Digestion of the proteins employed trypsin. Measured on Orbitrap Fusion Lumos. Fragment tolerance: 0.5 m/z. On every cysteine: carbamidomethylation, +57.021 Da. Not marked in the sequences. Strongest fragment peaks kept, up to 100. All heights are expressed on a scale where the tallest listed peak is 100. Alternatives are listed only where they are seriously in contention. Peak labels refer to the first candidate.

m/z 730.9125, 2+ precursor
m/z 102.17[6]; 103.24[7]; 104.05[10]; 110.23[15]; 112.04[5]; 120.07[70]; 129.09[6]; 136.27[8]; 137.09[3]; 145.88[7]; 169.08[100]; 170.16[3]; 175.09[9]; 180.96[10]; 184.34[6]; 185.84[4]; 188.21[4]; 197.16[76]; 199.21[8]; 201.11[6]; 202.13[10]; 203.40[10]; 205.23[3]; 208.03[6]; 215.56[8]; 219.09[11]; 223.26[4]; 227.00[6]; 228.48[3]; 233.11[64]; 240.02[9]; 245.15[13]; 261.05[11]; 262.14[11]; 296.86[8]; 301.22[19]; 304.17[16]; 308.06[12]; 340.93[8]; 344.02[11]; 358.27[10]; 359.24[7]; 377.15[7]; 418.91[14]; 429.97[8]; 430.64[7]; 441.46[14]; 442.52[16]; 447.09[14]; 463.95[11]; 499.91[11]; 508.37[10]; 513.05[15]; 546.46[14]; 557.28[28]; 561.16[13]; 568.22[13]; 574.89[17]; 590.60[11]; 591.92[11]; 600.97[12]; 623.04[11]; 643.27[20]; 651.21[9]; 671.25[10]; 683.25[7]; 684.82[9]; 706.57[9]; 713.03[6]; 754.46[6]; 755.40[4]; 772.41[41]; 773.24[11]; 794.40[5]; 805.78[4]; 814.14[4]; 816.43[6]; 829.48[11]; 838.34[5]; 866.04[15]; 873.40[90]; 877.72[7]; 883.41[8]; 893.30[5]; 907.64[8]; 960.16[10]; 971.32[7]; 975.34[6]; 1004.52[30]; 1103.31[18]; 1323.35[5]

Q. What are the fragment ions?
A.
| m/z | ion |
|---|---|
| 104.05 | immonium M |
| 175.09 | y1 |
| 233.11 | a2 |
| 261.05 | b2 |
| 304.17 | y2 |
| 358.27 | b3 |
| 600.97 | y10(2+) |
| 643.27 | y5 |
| 671.25 | b6-H2O |
| 754.46 | y6-H2O |
| 772.41 | y6 |
| 773.24 | y6 iso1 |
| 873.40 | y7 |
| 1004.52 | y8 |
| 1103.31 | y9 |

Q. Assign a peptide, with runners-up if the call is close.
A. {"FLPVMTEILLER": 0.99}

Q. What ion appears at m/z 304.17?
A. Peak m/z 304.17 -> y2: the last 2 residues (ER), charge 1+.

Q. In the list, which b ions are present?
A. b2 and b3.

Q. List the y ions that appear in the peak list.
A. y1, y2, y5, y6, y7, y8, y9 and y10.